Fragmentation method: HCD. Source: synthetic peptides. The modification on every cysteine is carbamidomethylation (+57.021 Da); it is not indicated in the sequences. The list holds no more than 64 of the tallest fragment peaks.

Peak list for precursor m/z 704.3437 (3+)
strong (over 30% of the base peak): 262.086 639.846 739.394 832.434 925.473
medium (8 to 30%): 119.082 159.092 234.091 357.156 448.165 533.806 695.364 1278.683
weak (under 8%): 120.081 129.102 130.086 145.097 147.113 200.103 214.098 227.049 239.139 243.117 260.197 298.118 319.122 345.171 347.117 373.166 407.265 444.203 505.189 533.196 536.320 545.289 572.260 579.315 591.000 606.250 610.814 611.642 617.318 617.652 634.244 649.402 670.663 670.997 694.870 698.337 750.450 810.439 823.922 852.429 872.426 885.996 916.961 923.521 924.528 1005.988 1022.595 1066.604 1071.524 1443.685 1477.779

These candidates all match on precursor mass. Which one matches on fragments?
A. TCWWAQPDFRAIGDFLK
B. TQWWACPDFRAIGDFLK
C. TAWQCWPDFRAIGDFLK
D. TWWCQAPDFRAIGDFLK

Choice A (TCWWAQPDFRAIGDFLK). b and y ions matched: 15 for A, 8 for B, 8 for C and 11 for D.

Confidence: confident
Annotation:
ion	m/z
immonium F	120.081
y1-H2O	129.102
y1-NH3	130.086
y1	147.113
immonium W	159.092
internal AQ	200.103
a2	234.091
y2	260.197
b2	262.086
internal CW-CO	319.122
internal WW-CO	345.171
internal CW	347.117
internal WW	373.166
y3	407.265
internal WWA	444.203
b3	448.165
internal CWW	533.196
y9²⁺	533.806
internal WWAQ	572.260
y5	579.315
a4	606.250
y15³⁺	617.318
y15³⁺ iso1	617.652
b4	634.244
y11²⁺	639.846
y16³⁺	670.663
y16³⁺ iso1	670.997
y12-H2O²⁺	694.870
y12-NH3²⁺	695.364
precursor-H2O³⁺	698.337
y13²⁺	739.394
y14-NH3²⁺	823.922
y14²⁺	832.434
y15-NH3²⁺	916.961
y15²⁺	925.473
y9	1066.604
y11	1278.683
y13	1477.779